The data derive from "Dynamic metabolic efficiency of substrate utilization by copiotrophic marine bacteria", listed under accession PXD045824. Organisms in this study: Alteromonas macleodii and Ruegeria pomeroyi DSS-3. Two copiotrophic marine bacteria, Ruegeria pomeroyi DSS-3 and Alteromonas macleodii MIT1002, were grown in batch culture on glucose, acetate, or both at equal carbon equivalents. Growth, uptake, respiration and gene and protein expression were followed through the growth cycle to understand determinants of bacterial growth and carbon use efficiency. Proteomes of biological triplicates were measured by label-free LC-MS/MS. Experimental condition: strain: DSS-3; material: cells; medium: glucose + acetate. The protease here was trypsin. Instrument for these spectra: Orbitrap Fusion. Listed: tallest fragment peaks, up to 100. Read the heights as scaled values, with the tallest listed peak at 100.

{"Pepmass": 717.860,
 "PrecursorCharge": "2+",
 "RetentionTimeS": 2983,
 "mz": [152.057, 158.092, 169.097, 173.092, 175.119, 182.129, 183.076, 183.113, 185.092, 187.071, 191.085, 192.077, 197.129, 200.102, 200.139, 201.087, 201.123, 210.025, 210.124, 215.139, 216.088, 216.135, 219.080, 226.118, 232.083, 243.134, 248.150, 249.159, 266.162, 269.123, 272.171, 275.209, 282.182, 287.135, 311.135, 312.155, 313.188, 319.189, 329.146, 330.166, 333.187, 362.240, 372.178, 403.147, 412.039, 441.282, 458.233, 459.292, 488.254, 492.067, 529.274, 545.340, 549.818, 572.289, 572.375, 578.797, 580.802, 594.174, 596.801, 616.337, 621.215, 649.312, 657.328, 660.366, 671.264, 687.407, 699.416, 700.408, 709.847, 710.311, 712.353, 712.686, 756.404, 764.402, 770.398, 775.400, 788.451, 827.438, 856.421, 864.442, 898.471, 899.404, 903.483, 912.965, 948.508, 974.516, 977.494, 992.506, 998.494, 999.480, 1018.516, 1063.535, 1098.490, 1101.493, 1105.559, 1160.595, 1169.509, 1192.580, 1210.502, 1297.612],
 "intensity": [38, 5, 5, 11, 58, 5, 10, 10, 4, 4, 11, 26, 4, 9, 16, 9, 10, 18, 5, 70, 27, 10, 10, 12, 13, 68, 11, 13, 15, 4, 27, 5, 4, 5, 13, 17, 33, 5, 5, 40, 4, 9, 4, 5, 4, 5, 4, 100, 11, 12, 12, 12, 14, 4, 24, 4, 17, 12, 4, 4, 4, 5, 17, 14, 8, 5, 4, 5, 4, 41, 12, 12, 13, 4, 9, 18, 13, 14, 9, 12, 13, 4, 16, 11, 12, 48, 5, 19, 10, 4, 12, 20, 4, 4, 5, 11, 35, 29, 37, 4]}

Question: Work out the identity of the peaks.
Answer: a(2)+ 215.139, b(2)+ 243.134, y(2)+ 275.209, b(3)-H2O+ 312.155, internal-PSK 313.188, b(3)+ 330.166, y(3)+ 362.240, internal-GETD 403.147, y(4)-H2O+ 441.282, y(4)+ 459.292, y(5)+ 572.375, y(11)++ 596.801, y(6)+ 687.407, y(7)+ 788.451, y(9)+ 974.516, y(10)+ 1105.559, y(11)+ 1192.580

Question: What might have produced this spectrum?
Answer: LESMGETDIPSKK, probability 0.99
Likely also present: EAQLGDREVHDKDDLVASR (3+, m/z 718.36): y(1)+ 175.119, b(2)+ 201.087, b(3)+ 329.146, y(3)+ 333.187, y(5)+ 545.340, y(6)+ 660.366, y(7)+ 775.400, b(9)+ 998.494, y(9)+ 1018.516